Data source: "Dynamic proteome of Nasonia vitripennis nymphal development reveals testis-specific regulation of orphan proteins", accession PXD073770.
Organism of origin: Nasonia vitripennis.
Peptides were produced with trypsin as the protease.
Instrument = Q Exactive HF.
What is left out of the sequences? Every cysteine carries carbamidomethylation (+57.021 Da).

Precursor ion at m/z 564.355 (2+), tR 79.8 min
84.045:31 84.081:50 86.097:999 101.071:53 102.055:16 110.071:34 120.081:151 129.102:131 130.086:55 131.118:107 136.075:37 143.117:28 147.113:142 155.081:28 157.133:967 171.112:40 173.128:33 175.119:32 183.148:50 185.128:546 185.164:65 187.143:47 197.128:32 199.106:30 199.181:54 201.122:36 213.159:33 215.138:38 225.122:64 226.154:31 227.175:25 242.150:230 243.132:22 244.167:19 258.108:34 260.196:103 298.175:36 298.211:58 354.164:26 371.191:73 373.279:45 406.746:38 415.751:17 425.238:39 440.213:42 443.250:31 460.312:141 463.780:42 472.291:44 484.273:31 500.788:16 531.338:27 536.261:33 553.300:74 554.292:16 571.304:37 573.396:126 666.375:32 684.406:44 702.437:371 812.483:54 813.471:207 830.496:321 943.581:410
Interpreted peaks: 147.113: y1 +K | 260.196: y2 +L | 373.279: y3 +I | 460.312: y4 +S | 573.396: y5 +L | 702.437: y6 +E | 830.496: y7 +Q | 415.751: y7++ | 943.581: y8 +L | 472.291: y8++ | 185.128: b2 +AI | 298.211: b3 +L | 129.102: y1-H2O | 130.086: y1-NH3 | 812.483: y7-H2O | 813.471: y7-NH3 | 406.746: y7-H2O++ | 463.780: y8-NH3++ | 157.133: a2 | 173.128: internal-LS-CO | 199.181: internal-IL-CO | 201.122: internal-LS | 215.138: internal-EL-CO | 225.122: internal-EL-H2O | 227.175: internal-IL | 242.150: internal-LQ | 243.132: internal-EL | 258.108: internal-QE | 371.191: internal-LQE | 443.250: internal-ELSI | 484.273: internal-ILQE | 84.045: Imm-E-H2O | 84.081: Imm-K-NH3 | 86.097: Imm-L/I | 101.071: Imm-Q | 102.055: Imm-E
Candidate sequences:
1. AILQELSILK	very high, 99%
Elemental formula: C52H94N12O15
Share of listed intensity explained: 83%
Cleavages seen: 8 of 9
From protein: peptidylprolyl isomerase (100679156, A0A7M7H695)
Residues: 310-319
Observed mass: 1126.695 Da
Residues whose order the peaks leave open: A1-I2